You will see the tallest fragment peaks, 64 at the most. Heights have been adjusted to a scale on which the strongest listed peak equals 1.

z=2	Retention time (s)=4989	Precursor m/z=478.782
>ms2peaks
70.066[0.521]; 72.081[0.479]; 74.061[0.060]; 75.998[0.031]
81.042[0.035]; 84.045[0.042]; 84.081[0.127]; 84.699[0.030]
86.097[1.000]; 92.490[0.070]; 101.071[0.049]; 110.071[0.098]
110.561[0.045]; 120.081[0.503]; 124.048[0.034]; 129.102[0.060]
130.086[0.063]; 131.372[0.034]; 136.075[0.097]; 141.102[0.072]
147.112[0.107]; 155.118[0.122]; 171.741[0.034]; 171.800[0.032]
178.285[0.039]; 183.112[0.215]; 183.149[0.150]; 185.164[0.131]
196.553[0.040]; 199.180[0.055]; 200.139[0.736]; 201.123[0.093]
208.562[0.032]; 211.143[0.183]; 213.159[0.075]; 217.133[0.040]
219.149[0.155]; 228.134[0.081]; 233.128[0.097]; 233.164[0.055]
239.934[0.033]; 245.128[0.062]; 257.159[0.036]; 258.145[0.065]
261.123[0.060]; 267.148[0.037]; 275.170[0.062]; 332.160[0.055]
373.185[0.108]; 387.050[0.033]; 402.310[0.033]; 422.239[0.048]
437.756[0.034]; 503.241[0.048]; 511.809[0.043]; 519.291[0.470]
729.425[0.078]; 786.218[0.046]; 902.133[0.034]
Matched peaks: y1 +K = 147.112, y2 +Q = 275.170, y3 +F = 422.239, y4 +P = 519.291, y6 +PL = 729.425, b2 +NL = 228.134, y1-H2O = 129.102, y1-NH3 = 130.086, y2-H2O = 257.159, y2-NH3 = 258.145, a2 = 200.139, int LP-CO = 183.149, int LP = 211.143, int PF-CO = 217.133, int PF = 245.128, int PFQ = 373.185, immonium P = 70.066, immonium Q-NH3 = 84.045, immonium K-NH3 = 84.081, immonium L/I = 86.097, immonium Q = 101.071, immonium F = 120.081
Sequence: NLPLPFQK
Probability correct: 99%
Mods: none
Intensity explained: 63%
Cleavages seen: 5 of 7
Source protein: Cytochrome P450, family 2, subfamily X, polypeptide 9 (LOC115586055, A0A671VMC7)
Residues: 279-286
Organism: Sparus aurata
Neutral mass: 955.549 Da
Residues the ladder does not order: N1-L2, P3-L4

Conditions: The sample under study is from Sparus aurata. The sample: material: liver; trial: overcrowding; time: 54 days. Protease for the digest: trypsin. Instrument = Q Exactive.